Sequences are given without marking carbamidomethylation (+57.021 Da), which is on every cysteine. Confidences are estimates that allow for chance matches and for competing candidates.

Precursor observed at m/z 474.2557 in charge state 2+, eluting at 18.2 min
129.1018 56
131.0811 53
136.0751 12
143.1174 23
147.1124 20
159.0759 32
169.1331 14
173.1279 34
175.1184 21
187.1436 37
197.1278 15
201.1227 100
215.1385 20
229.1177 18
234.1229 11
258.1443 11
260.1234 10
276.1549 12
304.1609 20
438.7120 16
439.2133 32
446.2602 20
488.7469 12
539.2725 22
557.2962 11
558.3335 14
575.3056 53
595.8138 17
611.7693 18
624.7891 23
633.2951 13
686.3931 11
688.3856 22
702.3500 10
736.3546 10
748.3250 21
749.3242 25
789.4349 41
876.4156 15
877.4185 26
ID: SATIEGIEK (secure)
PTMs: none
Theoretical neutral mass: 946.4971 Da
Precursor mass error: -0.3 ppm
Explained intensity: 36%
Backbone bonds with an ion: 6 of 8
Residues the ladder does not order: S1-A2, G6-I7
Labelled peaks:
129.10: y1-H2O
131.08: a2
147.11: y1
159.08: b2
258.14: y2-H2O
260.12: b3
276.15: y2
446.26: y4
557.30: y5-H2O
575.31: y5
688.39: y6
789.43: y7

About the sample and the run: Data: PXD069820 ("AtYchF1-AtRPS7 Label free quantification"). The biological source of the sample is Arabidopsis thaliana. Total protein from 11-day-old whole seedlings, chloroform-methanol precipitation, urea lysis, DTT/iodoacetamide, overnight tryptic digestion, C18 desalting; label-free LC-MS/MS on an Orbitrap Fusion Lumos. The peptides come from proteins digested with trypsin. Spectra from Orbitrap Fusion Lumos, fragmentation method HCD.